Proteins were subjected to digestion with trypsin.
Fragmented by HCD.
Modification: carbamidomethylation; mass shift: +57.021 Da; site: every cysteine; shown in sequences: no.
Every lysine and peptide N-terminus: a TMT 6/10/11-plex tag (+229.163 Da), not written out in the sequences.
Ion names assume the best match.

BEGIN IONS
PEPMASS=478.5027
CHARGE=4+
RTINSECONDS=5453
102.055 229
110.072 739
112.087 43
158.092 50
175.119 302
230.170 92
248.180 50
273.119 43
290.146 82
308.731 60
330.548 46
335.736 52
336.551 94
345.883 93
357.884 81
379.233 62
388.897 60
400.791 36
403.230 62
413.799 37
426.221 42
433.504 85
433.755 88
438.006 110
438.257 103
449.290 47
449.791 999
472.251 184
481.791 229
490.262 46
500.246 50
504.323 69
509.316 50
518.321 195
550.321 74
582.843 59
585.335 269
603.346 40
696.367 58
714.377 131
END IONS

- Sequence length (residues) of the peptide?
  Length: 11 residues.

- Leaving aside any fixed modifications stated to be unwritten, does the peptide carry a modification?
  Yes. To report: oxidation on M1 and phosphorylation on S8.

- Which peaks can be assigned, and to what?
  102.055 is imm E, 110.072 is imm H, 112.087 is imm R-NH3, 158.092 is y1-NH3, 175.119 is y1, 230.170 is cleaved tag, 273.119 is y2-NH3, 290.146 is y2, 403.230 is y3, 426.221 is y7-H3PO4++, 472.251 is y4-H3PO4, 481.791 is b4++, 550.321 is b5++, 585.335 is y5-H3PO4, 714.377 is y6-H3PO4

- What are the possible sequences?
    M(+15.99)KLDHELS(+79.97)LDR (prob. 0.99)